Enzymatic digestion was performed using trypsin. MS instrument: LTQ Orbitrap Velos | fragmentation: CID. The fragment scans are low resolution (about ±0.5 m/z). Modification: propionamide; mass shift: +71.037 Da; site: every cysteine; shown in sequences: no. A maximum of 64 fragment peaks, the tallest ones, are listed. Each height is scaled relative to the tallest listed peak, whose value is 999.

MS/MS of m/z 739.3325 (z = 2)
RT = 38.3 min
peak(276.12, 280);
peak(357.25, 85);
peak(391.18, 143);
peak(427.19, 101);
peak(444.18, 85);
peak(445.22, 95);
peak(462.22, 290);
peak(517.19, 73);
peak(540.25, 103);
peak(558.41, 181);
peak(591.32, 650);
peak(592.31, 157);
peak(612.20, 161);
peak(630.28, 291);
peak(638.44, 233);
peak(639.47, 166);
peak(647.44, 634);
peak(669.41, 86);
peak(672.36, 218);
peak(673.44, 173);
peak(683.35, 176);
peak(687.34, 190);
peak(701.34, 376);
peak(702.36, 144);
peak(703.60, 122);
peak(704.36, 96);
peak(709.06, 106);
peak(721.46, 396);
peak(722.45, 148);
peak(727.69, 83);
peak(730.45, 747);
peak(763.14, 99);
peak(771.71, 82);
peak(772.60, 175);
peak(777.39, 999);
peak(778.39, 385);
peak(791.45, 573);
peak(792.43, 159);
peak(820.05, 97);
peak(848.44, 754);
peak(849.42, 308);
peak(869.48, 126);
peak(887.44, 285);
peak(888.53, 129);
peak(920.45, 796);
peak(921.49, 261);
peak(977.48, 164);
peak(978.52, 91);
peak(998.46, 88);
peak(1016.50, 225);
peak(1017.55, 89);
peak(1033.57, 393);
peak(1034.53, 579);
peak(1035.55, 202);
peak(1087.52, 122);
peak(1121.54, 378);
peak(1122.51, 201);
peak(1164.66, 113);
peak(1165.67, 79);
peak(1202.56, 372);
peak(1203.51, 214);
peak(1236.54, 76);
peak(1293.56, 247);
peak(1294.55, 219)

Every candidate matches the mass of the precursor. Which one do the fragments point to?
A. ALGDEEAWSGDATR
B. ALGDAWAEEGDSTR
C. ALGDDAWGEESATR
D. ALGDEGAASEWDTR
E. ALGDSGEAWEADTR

Final answer: E, ALGDSGEAWEADTR.

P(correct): 0.99
Matched peaks: [(276.12, "y2"), (357.25, "b4"), (391.18, "y3"), (444.18, "b5"), (445.22, "y4-NH3"), (462.22, "y4"), (591.32, "y5"), (592.31, "y5 13C"), (630.28, "b7"), (647.44, "y12(2+)"), (683.35, "b8-H2O"), (701.34, "b8"), (702.36, "b8 13C"), (730.45, "precursor-H2O(2+)"), (777.39, "y6"), (778.39, "y6 13C"), (848.44, "y7"), (849.42, "y7 13C"), (869.48, "b9-H2O"), (887.44, "b9"), (888.53, "b9 13C"), (977.48, "y8"), (978.52, "y8 13C"), (998.46, "b10-H2O"), (1016.50, "b10"), (1017.55, "b10 13C"), (1034.53, "y9"), (1035.55, "y9 13C"), (1087.52, "b11"), (1121.54, "y10"), (1122.51, "y10 13C"), (1202.56, "b12"), (1203.51, "b12 13C"), (1236.54, "y11"), (1293.56, "y12"), (1294.55, "y12 13C")]